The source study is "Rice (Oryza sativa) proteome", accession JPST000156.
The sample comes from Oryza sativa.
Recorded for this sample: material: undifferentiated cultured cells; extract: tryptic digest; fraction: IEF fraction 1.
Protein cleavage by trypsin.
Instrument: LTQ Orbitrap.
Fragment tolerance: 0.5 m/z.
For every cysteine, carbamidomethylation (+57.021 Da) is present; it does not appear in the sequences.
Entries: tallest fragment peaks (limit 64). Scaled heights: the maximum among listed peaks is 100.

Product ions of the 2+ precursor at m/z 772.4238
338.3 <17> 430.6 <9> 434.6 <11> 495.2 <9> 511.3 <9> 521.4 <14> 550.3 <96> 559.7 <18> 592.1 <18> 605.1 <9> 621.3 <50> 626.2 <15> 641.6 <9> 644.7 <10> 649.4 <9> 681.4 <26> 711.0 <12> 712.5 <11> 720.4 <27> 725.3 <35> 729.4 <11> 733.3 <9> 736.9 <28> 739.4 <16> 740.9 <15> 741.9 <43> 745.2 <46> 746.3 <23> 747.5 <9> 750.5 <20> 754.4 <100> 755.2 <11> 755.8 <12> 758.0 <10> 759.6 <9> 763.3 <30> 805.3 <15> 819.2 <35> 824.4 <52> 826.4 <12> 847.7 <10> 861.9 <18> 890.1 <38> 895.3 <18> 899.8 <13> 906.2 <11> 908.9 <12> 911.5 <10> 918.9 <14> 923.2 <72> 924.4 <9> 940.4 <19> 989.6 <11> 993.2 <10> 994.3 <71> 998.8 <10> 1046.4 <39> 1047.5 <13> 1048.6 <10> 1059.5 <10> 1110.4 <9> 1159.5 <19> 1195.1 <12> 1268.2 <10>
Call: LAAELGAVVVAPDYR
Confidence: 0.99
Also possible: none close
Modifications: none
Elemental formula: C70H114N18O21
Monoisotopic mass: 1542.8406 Da
Precursor mass error: -4.9 ppm
Explained intensity: 43%
Backbone bonds with an ion: 9 of 14
Neutral mass: 1542.833 Da
Peak assignments: y2 (338.3), y4 (550.3), y5 (621.3), y6 (720.4), y7 (819.2), y9 (989.6), y9++ (495.2), y10 (1046.4), y11 (1159.5), b7 (626.2), b8 (725.3), b9 (824.4), b10 (923.2), b11 (994.3), precursor-H2O++ (763.3), b10 isotope (924.4), y10 isotope (1047.5)